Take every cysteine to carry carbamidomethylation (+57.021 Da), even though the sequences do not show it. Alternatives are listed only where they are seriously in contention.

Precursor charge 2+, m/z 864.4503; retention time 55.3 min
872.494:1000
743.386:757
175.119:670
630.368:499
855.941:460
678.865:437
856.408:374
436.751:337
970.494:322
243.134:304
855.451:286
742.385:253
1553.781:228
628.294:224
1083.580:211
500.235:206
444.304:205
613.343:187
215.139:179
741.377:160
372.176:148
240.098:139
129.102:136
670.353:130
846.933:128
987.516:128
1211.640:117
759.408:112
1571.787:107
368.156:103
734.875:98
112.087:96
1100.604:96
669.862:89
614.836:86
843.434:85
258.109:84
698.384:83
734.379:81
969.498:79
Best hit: LEEQQLDIEGELRR, probability 99%
PTMs: none | Chemical formula: C72H122N22O27 | Calculated monoisotopic mass: 1726.8850 Da | Error: +0.6 ppm | Bond coverage: 10 of 13 | Source protein: MICAL-like protein 2 (MICALL2, Q8IY33) | Species: Homo sapiens | Precursor neutral mass: 1726.886 Da
Matched peaks: 112.09: imm R-NH3; 175.12: y1; 215.14: a2; 240.10: internal EQ-H2O; 243.13: b2; 258.11: internal EQ; 372.18: b3; 436.75: y7 2+; 444.30: y3; 500.24: b4; 613.34: y5-NH3; 614.84: y10 2+; 628.29: b5; 630.37: y5; 669.86: y11-H2O 2+; 670.35: y11-NH3 2+; 678.87: y11 2+; 734.38: y12-H2O 2+; 734.88: y12-NH3 2+; 741.38: b6; 742.39: y6-NH3; 743.39: y12 2+; 759.41: y6; 855.45: parent-H2O 2+; 855.94: parent-NH3 2+; 856.41: b7; 872.49: y7; 970.49: y8-NH3; 987.52: y8; 1083.58: y9-NH3; 1100.60: y9; 1211.64: y10-NH3; 1553.78: b13

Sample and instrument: Organism(s): Homo sapiens. Proteins were digested with trypsin. Fragmentation used: HCD.